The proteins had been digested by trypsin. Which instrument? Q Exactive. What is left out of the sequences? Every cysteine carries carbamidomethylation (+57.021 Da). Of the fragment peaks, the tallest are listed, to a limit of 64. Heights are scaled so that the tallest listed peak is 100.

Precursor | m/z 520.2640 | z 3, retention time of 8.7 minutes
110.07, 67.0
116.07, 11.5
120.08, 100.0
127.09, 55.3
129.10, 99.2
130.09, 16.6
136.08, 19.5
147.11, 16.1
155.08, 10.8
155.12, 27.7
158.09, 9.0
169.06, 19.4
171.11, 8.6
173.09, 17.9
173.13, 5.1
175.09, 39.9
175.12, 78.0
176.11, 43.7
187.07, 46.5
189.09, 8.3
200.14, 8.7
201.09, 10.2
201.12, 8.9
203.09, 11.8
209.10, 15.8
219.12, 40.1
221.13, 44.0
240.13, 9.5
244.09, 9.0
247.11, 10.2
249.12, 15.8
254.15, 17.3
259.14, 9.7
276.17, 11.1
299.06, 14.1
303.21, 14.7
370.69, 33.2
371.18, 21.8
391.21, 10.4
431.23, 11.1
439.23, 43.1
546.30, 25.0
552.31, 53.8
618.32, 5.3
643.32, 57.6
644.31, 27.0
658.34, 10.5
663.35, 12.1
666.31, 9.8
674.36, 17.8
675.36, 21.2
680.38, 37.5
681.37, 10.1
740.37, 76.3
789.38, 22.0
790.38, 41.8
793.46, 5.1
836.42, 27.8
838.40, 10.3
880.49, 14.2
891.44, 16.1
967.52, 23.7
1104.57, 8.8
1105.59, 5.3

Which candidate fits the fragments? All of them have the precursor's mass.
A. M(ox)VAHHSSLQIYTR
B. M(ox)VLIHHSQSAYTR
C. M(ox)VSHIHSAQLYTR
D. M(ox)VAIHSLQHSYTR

A, which is M(ox)VAHHSSLQIYTR. Matching b and y ions: 10 for A, 4 for B, 6 for C and 5 for D.

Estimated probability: 99%
Ions assigned: immonium H = 110.07, immonium Y = 136.08, y1-NH3 = 158.09, y1 = 175.12, a2 = 219.12, b2 = 247.11, b3-CH4SO = 254.15, y2-NH3 = 259.14, y2 = 276.17, b4-CH4SO = 391.21, y3 = 439.23, y4 = 552.31, y5-NH3 = 663.35, y5 = 680.38, y6 = 793.46, y7 = 880.49, y8 = 967.52, y9 = 1104.57